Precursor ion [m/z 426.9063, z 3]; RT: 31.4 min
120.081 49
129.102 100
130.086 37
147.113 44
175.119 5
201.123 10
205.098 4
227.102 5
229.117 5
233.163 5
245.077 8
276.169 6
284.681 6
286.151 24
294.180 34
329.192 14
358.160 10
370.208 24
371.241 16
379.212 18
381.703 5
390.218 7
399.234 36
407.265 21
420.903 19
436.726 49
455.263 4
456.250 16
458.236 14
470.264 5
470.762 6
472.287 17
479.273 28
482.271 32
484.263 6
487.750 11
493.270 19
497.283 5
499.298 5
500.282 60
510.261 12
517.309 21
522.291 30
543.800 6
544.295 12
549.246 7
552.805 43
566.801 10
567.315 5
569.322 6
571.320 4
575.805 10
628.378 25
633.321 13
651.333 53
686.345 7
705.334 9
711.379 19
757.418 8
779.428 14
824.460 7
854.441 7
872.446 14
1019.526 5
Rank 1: RELTKEDLFK
Probability: 0.99
Competing matches: none found
PTMs: none; Molecular formula: C57H95N15O18; Calculated mass: 1277.6980 Da; From protein: Sororin (CDCA5, Q96FF9); Protein positions: 95-104; Observed mass: 1277.697 Da; Residues the ladder does not order: R1-E2
Fragment matches: 147.113 y1, 294.180 y2, 407.265 y3, 522.291 y4, 651.333 y5, 779.428 y6, 390.218 y6++, 497.283 y8++, 286.151 b2, 399.234 b3, 500.282 b4, 628.378 b5, 757.418 b6, 379.212 b6++, 872.446 b7, 436.726 b7++, 493.270 b8++, 566.801 b9++, 129.102 y1-H2O, 130.086 y1-NH3, 276.169 y2-H2O, 633.321 y5-H2O, 381.703 y6-NH3++, 552.805 y9-H2O++, 482.271 b4-H2O, 370.208 b6-H2O++, 854.441 b7-H2O, 484.263 b8-H2O++, 371.241 a3, 472.287 a4, 420.903 prec-H2O+++, 201.123 int(DL-CO), 229.117 int(DL), 245.077 int(ED), 358.160 int(EDL), 120.081 immonium F

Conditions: Sample: Homo sapiens. Precursor fragmentation: HCD.